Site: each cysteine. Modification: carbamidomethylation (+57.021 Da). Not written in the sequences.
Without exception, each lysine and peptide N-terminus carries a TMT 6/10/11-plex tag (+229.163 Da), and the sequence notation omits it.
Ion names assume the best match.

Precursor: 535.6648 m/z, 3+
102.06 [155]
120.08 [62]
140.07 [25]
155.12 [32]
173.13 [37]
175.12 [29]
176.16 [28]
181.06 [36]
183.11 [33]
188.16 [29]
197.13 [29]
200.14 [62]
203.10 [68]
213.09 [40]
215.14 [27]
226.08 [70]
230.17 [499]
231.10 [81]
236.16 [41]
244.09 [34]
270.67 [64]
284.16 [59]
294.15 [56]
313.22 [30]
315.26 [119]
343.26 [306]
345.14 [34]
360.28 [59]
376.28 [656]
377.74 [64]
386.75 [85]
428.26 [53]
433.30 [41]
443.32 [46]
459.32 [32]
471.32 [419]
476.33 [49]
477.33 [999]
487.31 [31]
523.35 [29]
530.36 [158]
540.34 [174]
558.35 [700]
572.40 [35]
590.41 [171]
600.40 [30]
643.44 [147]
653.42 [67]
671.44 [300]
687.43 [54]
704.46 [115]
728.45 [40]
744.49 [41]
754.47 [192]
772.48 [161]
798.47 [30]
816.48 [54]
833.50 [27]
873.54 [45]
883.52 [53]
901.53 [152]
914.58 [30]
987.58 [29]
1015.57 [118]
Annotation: y1 = 376.28; y2 = 477.33; y3 = 590.41; y4 = 704.46; y5 = 833.50; b1 = 343.26; b2 = 471.32; b3 = 558.35; b4 = 671.44; b5 = 772.48; b6 = 901.53; b7 = 1015.57; y2-H2O = 459.32; y3-H2O = 572.40; y4-NH3 = 687.43; y5-NH3 = 816.48; b3-H2O = 540.34; b4-H2O = 653.42; b5-H2O = 754.47; b6-H2O = 883.52; a1 = 315.26; a2 = 443.32; a3 = 530.36; a4 = 643.44; a5 = 744.49; a6 = 873.54; a7 = 987.58; LT-H2O internal = 197.13; TE-CO internal = 203.10; TE-H2O internal = 213.09; LT internal = 215.14; EN-H2O internal = 226.08; TE internal = 231.10; EN internal = 244.09; TEN internal = 345.14; imm E = 102.06; intact tag = 230.17
Peptide call: LQSLTENLTK
Confidence in the match: almost certain, 99%
Competing matches: -
PTMs: only the fixed ones | Elemental formula: C65[13C]8H127N15[15N]2O22 | Calculated mass: 1603.9551 Da | Precursor error: +10.9 ppm | Protein match: Desmoplakin (Dsp, E9Q557) | Measured neutral mass: 1603.973 Da | Order not shown by the fragments: none

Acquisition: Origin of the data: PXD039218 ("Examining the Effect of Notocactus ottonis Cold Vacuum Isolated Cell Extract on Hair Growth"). Sample conditions: organism: Mus musculus; material: skin; treatment: vehicle (propylene glycol, ethanol, water); time: 1 week; fraction: 4. The protease used was trypsin. Tandem mass spectra were obtained on Q Exactive by means of HCD fragmentation.